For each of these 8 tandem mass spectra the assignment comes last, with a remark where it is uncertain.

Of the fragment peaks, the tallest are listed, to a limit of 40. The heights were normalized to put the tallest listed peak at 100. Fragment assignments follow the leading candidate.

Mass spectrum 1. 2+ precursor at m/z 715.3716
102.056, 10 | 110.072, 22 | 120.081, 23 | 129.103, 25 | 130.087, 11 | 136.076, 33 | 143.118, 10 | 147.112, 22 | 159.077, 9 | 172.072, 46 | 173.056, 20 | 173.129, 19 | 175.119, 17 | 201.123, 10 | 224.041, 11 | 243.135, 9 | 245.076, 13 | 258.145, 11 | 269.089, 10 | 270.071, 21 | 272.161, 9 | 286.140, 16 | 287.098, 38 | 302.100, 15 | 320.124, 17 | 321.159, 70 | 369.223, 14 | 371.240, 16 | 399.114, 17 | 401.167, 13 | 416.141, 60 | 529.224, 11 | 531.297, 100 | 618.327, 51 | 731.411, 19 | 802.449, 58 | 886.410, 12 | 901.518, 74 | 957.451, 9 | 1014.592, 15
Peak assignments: {"y1+ +K": 147.112, "y2+ +C[+71.0371]": 321.159, "y4+ +PI": 531.297, "y5+ +S": 618.327, "y6+ +L": 731.411, "y7+ +A": 802.449, "y8+ +V": 901.518, "y9+ +I": 1014.592, "b2+ +NG": 172.072, "b3+ +D": 287.098, "b4+ +E": 416.141, "b5+ +I": 529.224, "y1-H2O+": 129.103, "y1-NH3+": 130.087, "b3-H2O+": 269.089, "b3-NH3+": 270.071, "b4-NH3+": 399.114, "int. GD": 173.056, "int. LS-CO": 173.129, "int. LS": 201.123, "int. EI": 243.135, "int. DE": 245.076, "int. ALS": 272.161, "int. GDE": 302.100, "immonium E": 102.056}
Putative peptide: NGDEIVALSPIC[+71.0371]K
Assignment confidence: high

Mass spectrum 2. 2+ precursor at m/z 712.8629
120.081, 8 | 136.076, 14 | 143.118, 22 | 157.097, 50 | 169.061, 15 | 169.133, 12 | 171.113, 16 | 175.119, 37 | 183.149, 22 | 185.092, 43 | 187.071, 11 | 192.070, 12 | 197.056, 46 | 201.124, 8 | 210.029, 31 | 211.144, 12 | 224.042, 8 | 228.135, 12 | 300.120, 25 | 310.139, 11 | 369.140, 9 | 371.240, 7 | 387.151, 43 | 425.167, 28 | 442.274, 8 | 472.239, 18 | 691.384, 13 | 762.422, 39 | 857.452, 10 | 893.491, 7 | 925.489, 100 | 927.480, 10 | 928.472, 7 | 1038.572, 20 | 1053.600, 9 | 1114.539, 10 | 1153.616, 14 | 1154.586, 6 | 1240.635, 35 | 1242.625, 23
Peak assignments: {"y1+ +R": 175.119, "y5+": 691.384, "y6+ +A": 762.422, "y7+ +Y": 925.489, "y8+ +I": 1038.572, "y10+ +SD": 1240.635, "b2+ +SP": 185.092, "b4+ +SD": 387.151, "b4-H2O+": 369.140, "a2+": 157.097, "int. PSD": 300.120, "immonium F": 120.081, "immonium Y": 136.076}
Putative peptide: SPSDIYAQQFLR
Assignment confidence: very high

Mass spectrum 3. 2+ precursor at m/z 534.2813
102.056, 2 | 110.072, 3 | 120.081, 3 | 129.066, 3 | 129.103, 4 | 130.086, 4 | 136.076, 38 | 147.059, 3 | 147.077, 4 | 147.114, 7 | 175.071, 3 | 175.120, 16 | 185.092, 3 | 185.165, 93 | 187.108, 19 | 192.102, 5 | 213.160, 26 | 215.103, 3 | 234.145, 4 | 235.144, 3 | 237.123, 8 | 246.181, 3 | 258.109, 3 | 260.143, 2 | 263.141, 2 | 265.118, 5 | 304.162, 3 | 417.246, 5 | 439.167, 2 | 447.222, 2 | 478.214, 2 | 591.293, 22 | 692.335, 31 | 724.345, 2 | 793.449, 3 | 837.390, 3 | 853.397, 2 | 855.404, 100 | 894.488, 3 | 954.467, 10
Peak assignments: {"y1+ +R": 175.120, "y2+ +E": 304.162, "y3+ +I": 417.246, "y4+ +C[+71.0371]": 591.293, "y5+ +T": 692.335, "y6+ +Y": 855.404, "y7+ +V": 954.467, "b2+ +LV": 213.160, "y6-H2O+": 837.390, "a2+": 185.165, "int. VY-CO": 235.144, "int. YT-CO": 237.123, "int. VY": 263.141, "int. YT": 265.118, "int. YTC[+71.0371]": 439.167, "immonium E": 102.056, "immonium Y": 136.076}
Putative peptide: LVYTC[+71.0371]IER
Assignment confidence: high

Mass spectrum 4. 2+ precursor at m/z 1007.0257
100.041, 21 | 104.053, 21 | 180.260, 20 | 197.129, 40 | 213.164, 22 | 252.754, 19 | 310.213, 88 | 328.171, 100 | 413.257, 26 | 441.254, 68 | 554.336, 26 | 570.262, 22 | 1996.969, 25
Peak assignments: {"b3+ +MPV": 328.171, "b4+ +L": 441.254, "b5+ +I": 554.336, "a4+": 413.257, "int. PV": 197.129, "int. PVL": 310.213, "immonium M": 104.053}
Putative peptide: MPVLIAEDPLDC[+71.0371]VAIGTGK
Assignment confidence: low

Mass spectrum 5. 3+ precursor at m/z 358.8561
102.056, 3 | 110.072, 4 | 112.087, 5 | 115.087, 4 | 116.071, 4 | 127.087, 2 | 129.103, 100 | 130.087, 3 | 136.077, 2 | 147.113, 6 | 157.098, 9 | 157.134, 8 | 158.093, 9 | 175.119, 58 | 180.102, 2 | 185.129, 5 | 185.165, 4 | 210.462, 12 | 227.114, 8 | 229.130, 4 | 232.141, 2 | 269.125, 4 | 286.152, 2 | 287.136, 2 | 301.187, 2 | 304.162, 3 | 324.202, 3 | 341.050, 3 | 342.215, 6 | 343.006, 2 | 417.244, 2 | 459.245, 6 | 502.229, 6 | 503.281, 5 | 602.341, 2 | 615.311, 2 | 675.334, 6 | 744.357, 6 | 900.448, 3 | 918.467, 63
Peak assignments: {"y1+ +R": 175.119, "y2+ +G": 232.141, "b6+": 615.311, "b9+ +LDG": 900.448, "y1-NH3+": 158.093, "y7-NH3+": 744.357, "immonium R-NH3": 112.087}
Putative peptide: KQGVSDLDGR
Assignment confidence: high

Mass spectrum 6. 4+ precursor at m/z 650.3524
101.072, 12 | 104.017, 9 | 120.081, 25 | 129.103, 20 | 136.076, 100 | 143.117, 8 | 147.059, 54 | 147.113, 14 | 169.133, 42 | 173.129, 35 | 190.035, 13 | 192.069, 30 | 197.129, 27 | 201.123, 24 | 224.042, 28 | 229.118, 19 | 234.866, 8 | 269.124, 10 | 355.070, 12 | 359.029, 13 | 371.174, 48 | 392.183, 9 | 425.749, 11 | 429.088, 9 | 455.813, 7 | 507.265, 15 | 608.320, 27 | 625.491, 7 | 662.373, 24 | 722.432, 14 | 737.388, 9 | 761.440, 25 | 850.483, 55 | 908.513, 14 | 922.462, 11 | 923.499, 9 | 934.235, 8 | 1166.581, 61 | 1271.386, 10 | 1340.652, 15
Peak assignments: {"y1+ +K": 147.113, "y8+": 922.462, "y10+ +PF": 1166.581, "y11+ +C[+71.0371]": 1340.652, "b7+": 722.432, "b8+ +Q": 850.483, "b8++": 425.749, "y1-H2O+": 129.103, "a2+": 143.117, "int. PVC[+71.0371]": 371.174, "immonium Q": 101.072, "immonium F": 120.081}
Putative peptide: IGIRPGQQIVPVC[+71.0371]PFTTMANEKK
Assignment confidence: high

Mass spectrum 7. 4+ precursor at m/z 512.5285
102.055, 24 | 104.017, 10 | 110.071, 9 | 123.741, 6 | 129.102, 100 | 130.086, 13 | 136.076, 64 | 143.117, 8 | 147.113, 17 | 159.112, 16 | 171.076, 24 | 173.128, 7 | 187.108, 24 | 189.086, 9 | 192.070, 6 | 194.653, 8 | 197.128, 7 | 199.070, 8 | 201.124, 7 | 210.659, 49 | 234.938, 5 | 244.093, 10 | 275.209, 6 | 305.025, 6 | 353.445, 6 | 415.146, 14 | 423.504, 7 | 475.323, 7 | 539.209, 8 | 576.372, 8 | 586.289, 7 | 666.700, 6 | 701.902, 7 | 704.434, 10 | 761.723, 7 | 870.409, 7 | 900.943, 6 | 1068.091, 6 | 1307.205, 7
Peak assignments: {"y1+ +K": 147.113, "y2+ +K": 275.209, "y3++ +I": 194.653, "y4+ +S": 475.323, "y4+++": 159.112, "y5+ +T": 576.372, "y6+ +Q": 704.434, "y13++": 701.902, "y1-H2O+": 129.102, "y1-NH3+": 130.086, "b2-H2O+": 199.070, "b4-H2O+": 415.146, "b8-H2O+": 870.409, "a1+": 102.055, "a2+": 189.086, "int. GGE": 244.093}
Putative peptide: ESTDVIKDVGGELQTSIKK
Assignment confidence: high

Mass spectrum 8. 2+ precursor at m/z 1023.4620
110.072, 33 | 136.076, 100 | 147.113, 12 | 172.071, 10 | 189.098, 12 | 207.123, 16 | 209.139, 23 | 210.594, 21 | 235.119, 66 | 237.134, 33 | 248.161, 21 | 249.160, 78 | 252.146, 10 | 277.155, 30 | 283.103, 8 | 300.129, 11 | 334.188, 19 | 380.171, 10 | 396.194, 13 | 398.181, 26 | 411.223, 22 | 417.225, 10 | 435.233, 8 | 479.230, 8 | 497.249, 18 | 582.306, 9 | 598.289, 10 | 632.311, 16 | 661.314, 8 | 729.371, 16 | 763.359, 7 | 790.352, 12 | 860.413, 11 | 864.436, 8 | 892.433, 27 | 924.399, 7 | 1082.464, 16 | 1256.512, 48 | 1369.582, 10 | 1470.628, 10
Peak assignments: {"y1+ +K": 147.113, "y2+ +T": 248.161, "y3+ +Y": 411.223, "y5+ +SY": 661.314, "y6+ +E": 790.352, "y8+ +YE": 1082.464, "y9+ +C[+71.0371]": 1256.512, "y10+ +L": 1369.582, "y11+ +T": 1470.628, "b2+ +YI": 277.155, "a2+": 249.160, "int. NG": 172.071, "int. NGQ": 300.129, "immonium Y": 136.076}
Putative peptide: YINGQTLC[+71.0371]YEESYYTK
Assignment confidence: high

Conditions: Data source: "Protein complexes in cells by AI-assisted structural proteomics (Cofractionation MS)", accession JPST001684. This one is from Bacillus subtilis subsp. subtilis str. 168. Peptides were generated by digestion with trypsin. MS/MS acquired on Q Exactive.